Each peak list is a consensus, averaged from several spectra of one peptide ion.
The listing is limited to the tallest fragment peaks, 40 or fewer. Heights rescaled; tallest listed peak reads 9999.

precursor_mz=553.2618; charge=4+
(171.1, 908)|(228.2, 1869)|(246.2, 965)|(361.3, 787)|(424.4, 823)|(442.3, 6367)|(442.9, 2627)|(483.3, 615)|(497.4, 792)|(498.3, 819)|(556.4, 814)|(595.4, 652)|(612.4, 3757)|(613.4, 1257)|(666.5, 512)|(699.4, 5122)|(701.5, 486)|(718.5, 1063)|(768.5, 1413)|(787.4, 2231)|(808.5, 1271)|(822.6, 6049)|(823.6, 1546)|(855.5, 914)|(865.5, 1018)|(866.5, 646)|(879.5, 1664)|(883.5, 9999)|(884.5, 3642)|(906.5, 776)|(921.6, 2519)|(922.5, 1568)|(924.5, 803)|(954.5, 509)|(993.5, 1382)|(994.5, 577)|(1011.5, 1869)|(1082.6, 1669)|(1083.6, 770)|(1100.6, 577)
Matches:
1. AGVADMVHTLSSSAPSSGGGHER, probability 90%
Modified residues: none | Chemical formula: C89H144N30O34S | Explained intensity: 45% | Backbone bonds with an ion: 7 of 22 | Order taken from the database: A1-V3, A4-S11, P15-S16, G20-R23
Peak annotations: 498.3 -> y4+, 612.4 -> y6+, 699.4 -> y7+, 883.5 -> y9+, 954.5 -> y10+, 228.2 -> b3+, 1082.6 -> b11+, 424.4 -> y3-NH3+, 595.4 -> y6-NH3+, 768.5 -> y8-H2O+, 865.5 -> y9-H2O+, 613.4 -> y6+ 13C, 884.5 -> y9+ 13C, 1083.6 -> b11+ 13C

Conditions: Species sampled: Zea mays. Fragmentation technique: HCD. MS2 resolution: low (0.5 m/z tolerance).